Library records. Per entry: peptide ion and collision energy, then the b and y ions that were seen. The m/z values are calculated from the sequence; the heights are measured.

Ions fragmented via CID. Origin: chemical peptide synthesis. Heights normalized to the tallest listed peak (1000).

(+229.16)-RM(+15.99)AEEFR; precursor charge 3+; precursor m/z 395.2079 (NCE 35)
322.1874 ... 750 <y2>, 386.2713 ... 125 <b1>, 399.6762 ... 625 <y6^2+>, 431.7181 ... 1000 <b5^2+>

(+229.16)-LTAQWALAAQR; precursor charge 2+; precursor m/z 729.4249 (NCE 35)
303.1775 ... 30 <y2>, 315.1901 ... 240 <y6^2+>, 343.2543 ... 460 <b1>, 374.2146 ... 70 <y3>, 444.3019 ... 240 <b2>,
445.2518 ... 170 <y4>, 472.2591 ... 30 <y8^2+>, 507.7776 ... 80 <y9^2+>, 515.3391 ... 210 <b3>, 558.3358 ... 170 <y5>,
629.3729 ... 340 <y6>, 643.3976 ... 620 <b4>, 815.4523 ... 430 <y7>, 829.4769 ... 320 <b5>, 900.5141 ... 580 <b6>,
943.5108 ... 340 <y8>, 1013.5981 ... 420 <b7>, 1014.5479 ... 640 <y9>, 1084.6353 ... 340 <b8>, 1115.5956 ... 1000 <y10>,
1155.6724 ... 190 <b9>, 1283.7310 ... 140 <b10>

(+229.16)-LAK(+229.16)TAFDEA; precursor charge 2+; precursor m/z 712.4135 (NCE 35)
343.2543 ... 40 <b1>, 414.2914 ... 30 <b2>, 436.8021 ... 40 <b4^2+>, 472.3207 ... 100 <b5^2+>, 481.1929 ... 210 <y4>,
545.8549 ... 90 <b6^2+>, 603.3683 ... 1000 <b7^2+>, 667.8896 ... 290 <b8^2+>, 771.5493 ... 10 <b3>, 1010.5356 ... 20 <y7>,
1081.5728 ... 50 <y8>

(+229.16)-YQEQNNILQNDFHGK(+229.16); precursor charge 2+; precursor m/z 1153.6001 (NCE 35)
376.2757 ... 188 <y1>, 393.2336 ... 94 <b1>, 433.2972 ... 375 <y2>, 521.2921 ... 188 <b2>, 537.7802 ... 31 <y7^2+>,
570.3561 ... 281 <y3>, 650.3347 ... 188 <b3>, 650.8642 ... 31 <y9^2+>, 717.4245 ... 1000 <y4>, 778.3933 ... 156 <b4>,
832.4515 ... 219 <y5>, 892.4362 ... 250 <b5>, 893.4577 ... 94 <y13^2+>, 946.4944 ... 281 <y6>, 957.4870 ... 125 <y14^2+>,
965.9659 ... 94 <b14^2+>, 1006.4791 ... 500 <b6>, 1074.5530 ... 875 <y7>, 1119.5632 ... 656 <b7>, 1187.6371 ... 500 <y8>,
1232.6472 ... 656 <b8>, 1300.7211 ... 156 <y9>, 1360.7058 ... 250 <b9>, 1414.7640 ... 156 <y10>, 1474.7488 ... 62 <b10>,
1528.8070 ... 188 <y11>, 1589.7758 ... 688 <b11>, 1656.8655 ... 94 <y12>, 1736.8441 ... 94 <b12>, 1785.9081 ... 62 <y13>,
1873.9031 ... 156 <b13>, 1930.9246 ... 125 <b14>

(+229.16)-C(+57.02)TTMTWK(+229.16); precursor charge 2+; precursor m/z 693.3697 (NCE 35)
376.2757 ... 670 <y1>, 390.2009 ... 600 <b1>, 448.2491 ... 20 <y5^2+>, 491.2485 ... 350 <b2>, 562.3550 ... 790 <y2>,
592.2962 ... 500 <b3>, 663.4027 ... 1000 <y3>, 723.3367 ... 550 <b4>, 794.4432 ... 590 <y4>, 824.3844 ... 640 <b5>,
895.4909 ... 620 <y5>, 996.5386 ... 950 <y6>, 1010.4637 ... 230 <b6>

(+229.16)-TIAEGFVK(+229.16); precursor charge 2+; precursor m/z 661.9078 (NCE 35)
331.2179 ... 510 <b1>, 376.2757 ... 650 <y1>, 444.3019 ... 510 <b2>, 475.3441 ... 370 <y2>, 515.3391 ... 490 <b3>,
622.4125 ... 200 <y3>, 644.3817 ... 790 <b4>, 679.4340 ... 1000 <y4>, 701.4031 ... 220 <b5>, 808.4766 ... 470 <y5>,
848.4716 ... 410 <b6>, 879.5137 ... 780 <y6>, 947.5400 ... 380 <b7>, 992.5978 ... 440 <y7>

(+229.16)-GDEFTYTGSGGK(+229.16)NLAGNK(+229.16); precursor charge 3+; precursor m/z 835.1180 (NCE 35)
287.1917 ... 27 <b1>, 376.2757 ... 189 <y1>, 402.2186 ... 622 <b2>, 490.3187 ... 81 <y2>, 531.2612 ... 351 <b3>,
547.3401 ... 514 <y3>, 601.8847 ... 108 <y7^2+>, 618.3773 ... 567 <y4>, 630.3954 ... 189 <y8^2+>, 658.9062 ... 351 <y9^2+>,
678.3297 ... 243 <b4>, 702.4222 ... 216 <y10^2+>, 730.9329 ... 324 <y11^2+>, 731.4613 ... 487 <y5>, 779.3773 ... 216 <b5>,
781.4567 ... 487 <y12^2+>, 845.5042 ... 216 <y6>, 862.9884 ... 378 <y13^2+>, 886.9464 ... 784 <b13^2+>, 913.5123 ... 459 <y14^2+>,
942.4406 ... 216 <b6>, 943.4885 ... 784 <b14^2+>, 979.0070 ... 703 <b15^2+>, 987.0464 ... 622 <y15^2+>, 1007.5178 ... 162 <b16^2+>,
1043.4883 ... 324 <b7>, 1051.5677 ... 1000 <y16^2+>, 1064.5392 ... 541 <b17^2+>, 1100.5098 ... 135 <b8>, 1109.0812 ... 54 <y17^2+>,
1187.5417 ... 108 <b9>, 1244.5632 ... 54 <b10>, 1259.7836 ... 27 <y8>, 1301.5847 ... 54 <b11>, 1316.8051 ... 27 <y9>,
1403.8370 ... 27 <y10>, 1460.8585 ... 81 <y11>

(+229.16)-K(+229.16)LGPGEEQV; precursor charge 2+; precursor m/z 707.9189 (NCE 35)
427.7968 ... 10 <b4^2+>, 456.3076 ... 40 <b5^2+>, 520.8289 ... 310 <b6^2+>, 585.3502 ... 520 <b7^2+>, 587.4281 ... 180 <b1>,
649.3795 ... 1000 <b8^2+>, 658.3043 ... 290 <y6>, 700.5121 ... 130 <b2>, 715.3257 ... 20 <y7>, 757.5336 ... 110 <b3>,
828.4098 ... 60 <y8>, 911.6078 ... 10 <b5>, 1040.6505 ... 50 <b6>, 1169.6930 ... 60 <b7>

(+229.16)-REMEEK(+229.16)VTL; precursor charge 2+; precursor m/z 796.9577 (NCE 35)
345.2416 ... 18 <y4^2+>, 386.2713 ... 140 <b1>, 388.2021 ... 53 <b4^2+>, 515.3139 ... 70 <b2>, 604.3257 ... 18 <y8^2+>,
631.3524 ... 456 <b6^2+>, 646.3544 ... 88 <b3>, 680.8866 ... 667 <b7^2+>, 689.4759 ... 456 <y4>, 731.4104 ... 509 <b8^2+>,
775.3970 ... 1000 <b4>, 818.5185 ... 386 <y5>, 904.4396 ... 386 <b5>, 947.5611 ... 70 <y6>, 1078.6016 ... 158 <y7>,
1207.6442 ... 246 <y8>, 1360.7659 ... 18 <b7>

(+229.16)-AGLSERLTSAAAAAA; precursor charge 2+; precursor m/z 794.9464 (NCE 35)
301.2073 ... 20 <b1>, 358.2288 ... 10 <b2>, 471.3128 ... 20 <b3>, 529.3138 ... 30 <b8^2+>, 532.2725 ... 70 <y7>,
558.3448 ... 20 <b4>, 559.7936 ... 40 <y12^2+>, 572.8298 ... 20 <b9^2+>, 608.3484 ... 90 <b10^2+>, 616.3357 ... 20 <y13^2+>,
643.8669 ... 250 <b11^2+>, 644.8464 ... 30 <y14^2+>, 679.3855 ... 610 <b12^2+>, 687.3875 ... 40 <b5>, 714.9041 ... 1000 <b13^2+>,
746.4043 ... 60 <y9>, 750.4226 ... 860 <b14^2+>, 843.4886 ... 20 <b6>, 902.5054 ... 40 <y10>, 956.5726 ... 10 <b7>,
1031.5480 ... 10 <y11>, 1057.6204 ... 10 <b8>, 1118.5801 ... 40 <y12>, 1144.6523 ... 10 <b9>, 1215.6895 ... 20 <b10>,
1231.6641 ... 10 <y13>, 1286.7266 ... 20 <b11>, 1288.6855 ... 30 <y14>, 1357.7637 ... 20 <b12>, 1428.8008 ... 10 <b13>

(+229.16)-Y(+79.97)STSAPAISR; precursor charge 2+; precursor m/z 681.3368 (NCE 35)
262.1510 ... 150 <y2>, 272.1661 ... 10 <y5^2+>, 351.2007 ... 20 <y7^2+>, 375.2350 ... 120 <y3>, 401.7245 ... 20 <y8^2+>,
445.2405 ... 80 <y9^2+>, 446.2722 ... 50 <y4>, 473.1999 ... 190 <b1>, 543.3250 ... 1000 <y5>, 560.2319 ... 90 <b2>,
614.3621 ... 400 <y6>, 661.2796 ... 110 <b3>, 701.3940 ... 210 <y7>, 748.3116 ... 100 <b4>, 802.4418 ... 380 <y8>,
819.3487 ... 550 <b5>, 889.4738 ... 350 <y9>, 916.4015 ... 30 <b6>, 987.4386 ... 390 <b7>, 1100.5227 ... 290 <b8>,
1187.5547 ... 100 <b9>

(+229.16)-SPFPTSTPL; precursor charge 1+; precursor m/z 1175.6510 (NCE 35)
561.3234 ... 280 <b3>, 615.3348 ... 110 <y6>, 658.3762 ... 10 <b4>, 759.4238 ... 140 <b5>, 762.4033 ... 10 <y7>,
846.4559 ... 290 <b6>, 859.4560 ... 230 <y8>, 947.5035 ... 1000 <b7>, 1044.5563 ... 20 <b8>

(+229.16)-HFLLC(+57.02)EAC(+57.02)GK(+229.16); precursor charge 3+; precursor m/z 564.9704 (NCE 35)
297.1676 ... 130 <y3^2+>, 314.1944 ... 10 <b3^2+>, 332.6861 ... 60 <y4^2+>, 367.2291 ... 20 <b1>, 370.7365 ... 40 <b4^2+>,
376.2757 ... 110 <y1>, 397.2074 ... 20 <y5^2+>, 433.2972 ... 490 <y2>, 450.7518 ... 120 <b5^2+>, 477.2227 ... 140 <y6^2+>,
514.2975 ... 20 <b2>, 515.2731 ... 500 <b6^2+>, 533.7648 ... 70 <y7^2+>, 550.7916 ... 1000 <b7^2+>, 590.3068 ... 10 <y8^2+>,
593.3278 ... 440 <y3>, 627.3816 ... 70 <b3>, 630.8069 ... 480 <b8^2+>, 659.3177 ... 80 <b9^2+>, 663.8410 ... 10 <y9^2+>,
664.3650 ... 190 <y4>, 740.4656 ... 120 <b4>, 793.4075 ... 60 <y5>, 900.4963 ... 40 <b5>, 953.4382 ... 20 <y6>,
1029.5389 ... 20 <b6>, 1100.5760 ... 50 <b7>

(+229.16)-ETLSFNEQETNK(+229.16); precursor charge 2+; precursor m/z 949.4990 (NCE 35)
359.2128 ... 364 <b1>, 376.2757 ... 345 <y1>, 460.2605 ... 473 <b2>, 490.3187 ... 182 <y2>, 546.2802 ... 55 <y7^2+>,
573.3445 ... 509 <b3>, 591.3663 ... 618 <y3>, 619.8144 ... 36 <y8^2+>, 660.3766 ... 473 <b4>, 719.8724 ... 18 <y10^2+>,
720.4089 ... 327 <y4>, 770.3962 ... 55 <y11^2+>, 807.4450 ... 236 <b5>, 848.4675 ... 563 <y5>, 921.4879 ... 491 <b6>,
977.5101 ... 291 <y6>, 1050.5305 ... 563 <b7>, 1091.5530 ... 636 <y7>, 1178.5891 ... 291 <b8>, 1238.6215 ... 509 <y8>,
1307.6317 ... 618 <b9>, 1325.6534 ... 1000 <y9>, 1408.6793 ... 127 <b10>, 1438.7375 ... 255 <y10>, 1522.7223 ... 291 <b11>,
1539.7853 ... 455 <y11>